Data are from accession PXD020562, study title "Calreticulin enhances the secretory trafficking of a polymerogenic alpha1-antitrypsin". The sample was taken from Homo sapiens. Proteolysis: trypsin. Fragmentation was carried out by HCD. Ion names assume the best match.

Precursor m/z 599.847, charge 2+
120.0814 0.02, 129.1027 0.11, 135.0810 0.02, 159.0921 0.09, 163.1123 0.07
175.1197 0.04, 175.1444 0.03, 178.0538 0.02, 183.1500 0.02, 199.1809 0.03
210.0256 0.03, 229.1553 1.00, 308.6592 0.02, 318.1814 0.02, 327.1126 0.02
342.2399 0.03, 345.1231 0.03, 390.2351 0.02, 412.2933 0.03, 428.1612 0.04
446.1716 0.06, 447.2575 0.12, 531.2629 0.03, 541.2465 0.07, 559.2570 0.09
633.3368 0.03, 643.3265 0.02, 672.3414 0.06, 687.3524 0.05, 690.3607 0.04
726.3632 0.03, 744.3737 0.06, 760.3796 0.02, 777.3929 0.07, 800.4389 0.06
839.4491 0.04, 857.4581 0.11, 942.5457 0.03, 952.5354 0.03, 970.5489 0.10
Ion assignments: y2+ +PL = 229.1553; y3+ +I = 342.2399; b6+ = 643.3265; b7+ +T = 744.3737; b8+ +I = 857.4581; b9+ +I = 970.5489; b7-H2O+ = 726.3632; b8-H2O+ = 839.4491; b9-H2O+ = 952.5354; a9+ = 942.5457; internal PSC[+57.0215]-H2O = 327.1126; internal PSC[+57.0215] = 345.1231; internal PSC[+57.0215]T = 446.1716; internal PSC[+57.0215]TI = 559.2570; internal PSC[+57.0215]TII = 672.3414
Best candidate: GLKPSC[+57.0215]TIIPL
Reliability: moderate
Lower-ranked matches: none close
Observed mass: 1197.679 Da